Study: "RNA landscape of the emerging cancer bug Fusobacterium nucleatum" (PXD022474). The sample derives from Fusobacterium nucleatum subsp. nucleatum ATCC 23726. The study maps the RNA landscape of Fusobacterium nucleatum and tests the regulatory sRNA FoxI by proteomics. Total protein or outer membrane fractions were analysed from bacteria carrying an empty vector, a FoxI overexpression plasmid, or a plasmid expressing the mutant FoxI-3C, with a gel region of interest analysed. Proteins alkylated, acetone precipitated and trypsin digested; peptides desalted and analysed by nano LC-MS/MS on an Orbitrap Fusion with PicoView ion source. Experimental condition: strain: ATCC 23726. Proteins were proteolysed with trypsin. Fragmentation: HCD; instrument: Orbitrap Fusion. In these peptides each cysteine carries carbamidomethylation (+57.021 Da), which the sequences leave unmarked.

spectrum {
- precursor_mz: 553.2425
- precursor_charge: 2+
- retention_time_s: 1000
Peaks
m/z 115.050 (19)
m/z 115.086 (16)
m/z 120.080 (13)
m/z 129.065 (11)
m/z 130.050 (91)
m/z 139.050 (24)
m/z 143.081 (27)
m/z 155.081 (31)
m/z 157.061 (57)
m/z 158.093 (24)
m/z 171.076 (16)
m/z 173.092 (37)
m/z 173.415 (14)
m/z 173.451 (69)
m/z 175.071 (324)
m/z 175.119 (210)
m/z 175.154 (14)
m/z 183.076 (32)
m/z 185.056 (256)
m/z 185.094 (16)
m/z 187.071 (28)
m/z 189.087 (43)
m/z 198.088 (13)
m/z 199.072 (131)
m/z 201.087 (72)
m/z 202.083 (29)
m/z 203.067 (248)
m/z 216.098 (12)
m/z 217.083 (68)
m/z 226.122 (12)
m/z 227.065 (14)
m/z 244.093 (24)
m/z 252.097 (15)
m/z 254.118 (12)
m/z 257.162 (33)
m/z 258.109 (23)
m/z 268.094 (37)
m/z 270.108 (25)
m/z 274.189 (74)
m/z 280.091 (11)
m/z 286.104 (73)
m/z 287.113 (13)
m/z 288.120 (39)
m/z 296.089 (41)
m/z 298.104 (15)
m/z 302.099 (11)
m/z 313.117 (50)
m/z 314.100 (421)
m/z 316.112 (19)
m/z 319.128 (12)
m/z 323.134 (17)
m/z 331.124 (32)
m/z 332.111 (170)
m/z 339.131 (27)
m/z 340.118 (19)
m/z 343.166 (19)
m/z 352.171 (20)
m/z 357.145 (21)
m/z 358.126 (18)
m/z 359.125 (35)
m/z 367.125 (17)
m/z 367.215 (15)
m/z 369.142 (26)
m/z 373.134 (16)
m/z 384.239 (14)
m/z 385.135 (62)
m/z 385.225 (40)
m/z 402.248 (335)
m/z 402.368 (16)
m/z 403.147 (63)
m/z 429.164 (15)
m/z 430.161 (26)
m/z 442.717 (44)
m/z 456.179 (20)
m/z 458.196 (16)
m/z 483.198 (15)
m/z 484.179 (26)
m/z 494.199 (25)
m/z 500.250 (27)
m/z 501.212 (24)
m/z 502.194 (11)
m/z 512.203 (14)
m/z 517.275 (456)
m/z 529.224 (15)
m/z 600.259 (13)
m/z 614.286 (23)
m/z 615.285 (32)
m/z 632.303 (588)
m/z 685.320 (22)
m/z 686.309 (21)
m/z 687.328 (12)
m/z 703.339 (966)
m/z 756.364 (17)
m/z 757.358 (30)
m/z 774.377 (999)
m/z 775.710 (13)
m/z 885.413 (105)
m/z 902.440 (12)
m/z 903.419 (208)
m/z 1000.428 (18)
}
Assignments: {"175.119": "y1", "274.189": "y2", "402.248": "y3", "517.275": "y4", "632.303": "y5", "703.339": "y6", "352.171": "y6 2+", "774.377": "y7", "903.419": "y8", "203.067": "b2", "332.111": "b3", "403.147": "b4", "158.093": "y1-NH3", "257.162": "y2-NH3", "384.239": "y3-H2O", "385.225": "y3-NH3", "500.250": "y4-NH3", "614.286": "y5-H2O", "686.309": "y6-NH3", "343.166": "y6-H2O 2+", "756.364": "y7-H2O", "757.358": "y7-NH3", "885.413": "y8-H2O", "185.056": "b2-H2O", "314.100": "b3-H2O", "385.135": "b4-H2O", "456.179": "b5-H2O", "175.071": "a2", "115.086": "AA-CO internal", "143.081": "AA internal", "173.092": "Q[Deamidated]A-CO internal", "187.071": "AD internal", "189.087": "SQ[Deamidated]-CO internal", "199.072": "SQ[Deamidated]-H2O internal", "201.087": "Q[Deamidated]A internal", "216.098": "DQ-CO internal", "217.083": "SQ[Deamidated] internal", "244.093": "DQ internal", "258.109": "AAD internal", "270.108": "SQ[Deamidated]A-H2O internal", "288.120": "SQ[Deamidated]A internal", "302.099": "ADD internal", "373.134": "AADD internal", "430.161": "ADDQ internal"}
First choice: DSQ[Deamidated]AADDQVR
Confidence: secure
PTMs: deamidation on Q3 | Precursor mass error: +1.9 ppm | Matched intensity: 83% | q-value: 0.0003 | From protein: Major outer membrane protein (HMPREF0397_1003, D5RCR8) | Precursor neutral mass: 1104.470 Da | Order taken from the database: D1-S2